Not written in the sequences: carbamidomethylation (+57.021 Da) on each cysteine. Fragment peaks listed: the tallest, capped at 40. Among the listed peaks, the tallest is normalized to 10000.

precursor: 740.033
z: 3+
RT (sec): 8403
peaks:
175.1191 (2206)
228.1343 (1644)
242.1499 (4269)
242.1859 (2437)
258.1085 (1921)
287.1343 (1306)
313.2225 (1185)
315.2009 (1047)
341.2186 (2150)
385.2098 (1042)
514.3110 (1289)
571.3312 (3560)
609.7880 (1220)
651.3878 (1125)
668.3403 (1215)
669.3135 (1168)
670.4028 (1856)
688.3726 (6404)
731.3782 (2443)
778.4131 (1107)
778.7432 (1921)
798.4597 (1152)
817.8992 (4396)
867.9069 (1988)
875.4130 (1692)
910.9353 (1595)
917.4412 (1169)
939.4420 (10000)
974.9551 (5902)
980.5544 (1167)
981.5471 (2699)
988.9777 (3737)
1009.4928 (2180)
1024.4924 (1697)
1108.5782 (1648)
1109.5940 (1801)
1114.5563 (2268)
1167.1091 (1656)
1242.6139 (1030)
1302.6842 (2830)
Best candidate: AGIVGADGPTHQGQYDISYLR [90%]
PTMs: none; Elemental formula: C97H148N28O32; Calculated monoisotopic mass: 2217.0814 Da; Matched intensity: 40%; Backbone bonds with an ion: 9 of 20; Neutral mass: 2217.077 Da; Stretches of unproven order: A1-I3, G8-H11, G13-D16, I17-L20
Fragment assignments:
mz,ion
175.12,y1
228.13,int(VGA)
242.15,b3
313.22,a4
341.22,b4
651.39,y5
817.90,y14++
875.41,y15++
910.94,y16++
939.44,y17++
988.98,y18++
1114.56,y9
1242.61,y10

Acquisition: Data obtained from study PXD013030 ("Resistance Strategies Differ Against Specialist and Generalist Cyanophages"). The sample: organism: Synechococcus; treatment: cyanophage infection. Digestion was done with trypsin. The fragmentation method was HCD, and the measurements were made on Q Exactive.